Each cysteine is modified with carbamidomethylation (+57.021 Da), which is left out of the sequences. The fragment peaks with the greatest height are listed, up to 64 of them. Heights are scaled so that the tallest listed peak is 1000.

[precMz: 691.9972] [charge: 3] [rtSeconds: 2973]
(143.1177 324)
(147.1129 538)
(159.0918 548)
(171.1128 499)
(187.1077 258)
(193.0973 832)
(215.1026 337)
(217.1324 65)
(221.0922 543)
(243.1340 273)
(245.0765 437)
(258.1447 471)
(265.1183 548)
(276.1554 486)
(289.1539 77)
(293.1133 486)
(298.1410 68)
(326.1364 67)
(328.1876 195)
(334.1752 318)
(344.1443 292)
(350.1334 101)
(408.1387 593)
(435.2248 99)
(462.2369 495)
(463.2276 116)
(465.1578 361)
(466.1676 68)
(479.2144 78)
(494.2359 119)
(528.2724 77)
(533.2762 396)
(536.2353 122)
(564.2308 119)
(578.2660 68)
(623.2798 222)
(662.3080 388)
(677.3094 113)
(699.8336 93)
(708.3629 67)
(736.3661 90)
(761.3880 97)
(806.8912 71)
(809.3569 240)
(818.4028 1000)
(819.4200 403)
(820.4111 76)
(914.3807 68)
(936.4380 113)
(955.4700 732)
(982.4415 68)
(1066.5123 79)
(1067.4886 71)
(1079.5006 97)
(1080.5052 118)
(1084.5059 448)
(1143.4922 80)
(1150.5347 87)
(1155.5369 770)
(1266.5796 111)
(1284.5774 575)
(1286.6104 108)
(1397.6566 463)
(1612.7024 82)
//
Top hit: LGYEDVLEAEHGVEAWEK 99%
Modifications: none; Chemical formula: C93H136N22O32; Error: +0.3 ppm; Bonds covered: 15 of 17; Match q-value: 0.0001; Protein match: Chemotaxis protein CheY1 (cheY1, P71403); Observed mass: 2072.970 Da; Stretches of unproven order: L1-G2, D5-V6
Interpreted peaks: 147.1129 y1, 276.1554 y2, 462.2369 y3, 533.2762 y4, 662.3080 y5, 761.3880 y6, 818.4028 y7, 955.4700 y8, 1084.5059 y9, 1155.5369 y10, 578.2660 y10++, 1284.5774 y11, 1397.6566 y12, 171.1128 b2, 334.1752 b3, 463.2276 b4, 677.3094 b6, 806.8912 b15++, 258.1447 y2-H2O, 1066.5123 y9-H2O, 1067.4886 y9-NH3, 1266.5796 y11-H2O, 143.1177 a2, 435.2248 a4, 187.1077 int. DV-CO, 193.0973 int. GY-CO, 215.1026 int. DV, 221.0922 int. GY, 243.1340 int. LE, 245.0765 int. ED, 265.1183 int. YE-CO, 293.1133 int. YE, 326.1364 int. EDV-H2O, 328.1876 int. DVL, 344.1443 int. EDV, 350.1334 int. GYE, 408.1387 int. YED, 465.1578 int. GYED, 159.0918 imm W

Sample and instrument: Sample conditions: organism: Helicobacter pylori. Protease: trypsin.